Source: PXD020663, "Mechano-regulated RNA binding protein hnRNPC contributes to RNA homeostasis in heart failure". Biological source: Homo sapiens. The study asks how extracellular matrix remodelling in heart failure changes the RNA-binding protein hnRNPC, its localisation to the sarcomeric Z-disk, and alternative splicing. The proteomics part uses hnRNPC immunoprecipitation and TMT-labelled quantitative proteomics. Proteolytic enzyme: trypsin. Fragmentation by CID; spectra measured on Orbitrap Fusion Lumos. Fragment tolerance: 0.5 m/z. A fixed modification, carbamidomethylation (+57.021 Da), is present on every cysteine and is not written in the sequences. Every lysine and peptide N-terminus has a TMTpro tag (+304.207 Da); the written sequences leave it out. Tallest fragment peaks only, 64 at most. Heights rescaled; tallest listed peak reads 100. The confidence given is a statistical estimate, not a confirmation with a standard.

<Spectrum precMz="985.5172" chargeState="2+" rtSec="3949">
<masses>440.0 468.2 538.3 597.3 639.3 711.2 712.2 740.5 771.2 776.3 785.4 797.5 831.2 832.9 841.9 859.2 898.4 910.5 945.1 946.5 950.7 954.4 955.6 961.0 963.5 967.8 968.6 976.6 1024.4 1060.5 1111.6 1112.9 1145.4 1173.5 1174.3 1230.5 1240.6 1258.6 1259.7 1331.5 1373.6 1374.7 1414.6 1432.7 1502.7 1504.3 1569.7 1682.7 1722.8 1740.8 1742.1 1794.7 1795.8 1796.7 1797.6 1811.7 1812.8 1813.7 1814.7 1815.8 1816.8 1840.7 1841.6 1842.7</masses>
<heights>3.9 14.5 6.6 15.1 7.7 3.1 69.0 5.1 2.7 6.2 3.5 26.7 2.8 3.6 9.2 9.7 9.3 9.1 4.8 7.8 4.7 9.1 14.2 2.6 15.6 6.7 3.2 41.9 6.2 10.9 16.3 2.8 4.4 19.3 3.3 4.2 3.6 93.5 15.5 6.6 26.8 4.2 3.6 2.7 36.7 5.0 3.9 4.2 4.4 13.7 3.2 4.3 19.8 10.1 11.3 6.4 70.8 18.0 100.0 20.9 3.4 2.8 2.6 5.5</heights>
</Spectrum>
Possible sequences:
1. YEDFSNLGTTHLLR [firm]
PTMs: only the fixed ones | Molecular formula: C82[13C]7H137N21[15N]2O27 | Theoretical neutral mass: 1969.0230 Da | Share of listed intensity explained: 60% | Backbone bonds with an ion: 13 of 13 | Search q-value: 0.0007 | Organism: Homo sapiens | Observed mass: 1969.020 Da | Stretches of unproven order: none
Fragment matches:
| m/z | ion |
|---|---|
| 440.0 | a(1) |
| 468.2 | b(1) |
| 538.3 | y(4) |
| 597.3 | b(2) |
| 639.3 | y(5) |
| 712.2 | b(3) |
| 740.5 | y(6) |
| 797.5 | y(7) |
| 831.2 | a(4) |
| 841.9 | b(12)²⁺ |
| 859.2 | b(4) |
| 898.4 | b(13)²⁺ |
| 910.5 | y(8) |
| 946.5 | b(5) |
| 976.6 | precursor-H2O²⁺ |
| 1024.4 | y(9) |
| 1060.5 | b(6) |
| 1111.6 | y(10) |
| 1145.4 | a(7) |
| 1173.5 | b(7) |
| 1174.3 | b(7)+i |
| 1230.5 | b(8) |
| 1240.6 | y(11)-H2O |
| 1258.6 | y(11) |
| 1259.7 | y(11)+i |
| 1331.5 | b(9) |
| 1373.6 | y(12) |
| 1374.7 | y(12)+i |
| 1414.6 | b(10)-H2O |
| 1432.7 | b(10) |
| 1502.7 | y(13) |
| 1569.7 | b(11) |
| 1682.7 | b(12) |
| 1795.8 | b(13) |
| 1796.7 | b(13)+i |